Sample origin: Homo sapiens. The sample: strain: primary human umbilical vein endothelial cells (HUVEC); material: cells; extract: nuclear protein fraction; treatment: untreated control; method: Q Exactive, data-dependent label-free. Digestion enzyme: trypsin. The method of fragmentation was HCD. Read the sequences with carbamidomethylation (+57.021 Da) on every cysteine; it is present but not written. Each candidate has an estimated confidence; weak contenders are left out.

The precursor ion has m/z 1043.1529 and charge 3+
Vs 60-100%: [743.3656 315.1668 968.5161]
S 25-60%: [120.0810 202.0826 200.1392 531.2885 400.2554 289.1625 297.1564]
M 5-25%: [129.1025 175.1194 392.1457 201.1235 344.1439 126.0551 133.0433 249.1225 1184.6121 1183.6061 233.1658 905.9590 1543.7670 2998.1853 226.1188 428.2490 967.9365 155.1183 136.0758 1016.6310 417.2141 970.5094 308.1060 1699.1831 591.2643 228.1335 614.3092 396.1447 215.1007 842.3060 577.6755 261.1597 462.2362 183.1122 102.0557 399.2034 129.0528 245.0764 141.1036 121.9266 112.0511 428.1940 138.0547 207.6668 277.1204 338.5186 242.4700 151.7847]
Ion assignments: 175.1194 -> y1 +R, 289.1625 -> y2 +N, 531.2885 -> y4 +LE, 743.3656 -> y6 +PD, 968.5161 -> y8 +PK, 1183.6061 -> y10 +SQ, 201.1235 -> b2 +IS, 315.1668 -> b3 +N, 428.2490 -> b4 +I, 183.1122 -> b2-H2O, 297.1564 -> b3-H2O, 400.2554 -> a4, 200.1392 -> int. NI-CO, 202.0826 -> int. SN, 215.1007 -> int. DV, 226.1188 -> int. QP, 228.1335 -> int. NI, 233.1658 -> int. IF-CO, 245.0764 -> int. ED, 249.1225 -> int. FE-CO, 261.1597 -> int. IF, 277.1204 -> int. FE, 308.1060 -> int. FC, 344.1439 -> int. EDV, 392.1457 -> int. FED, 462.2362 -> int. SNIF, 102.0557 -> immonium E, 120.0810 -> immonium F, 133.0433 -> immonium C(cam), 1184.6121 -> y10 M+1
Best candidate: ISNIFEDVEFCVMSGTDSQPKPDLENR
Assignment confidence: fairly confident
Close rivals: n/a
Elemental formula: C133H207N35O48S2 | Theoretical neutral mass: 3126.4274 Da | From protein: DNA ligase 4 (LIG4, P49917) | Protein positions: 655-681 | Protein's organism: Homo sapiens | Neutral mass: 3126.437 Da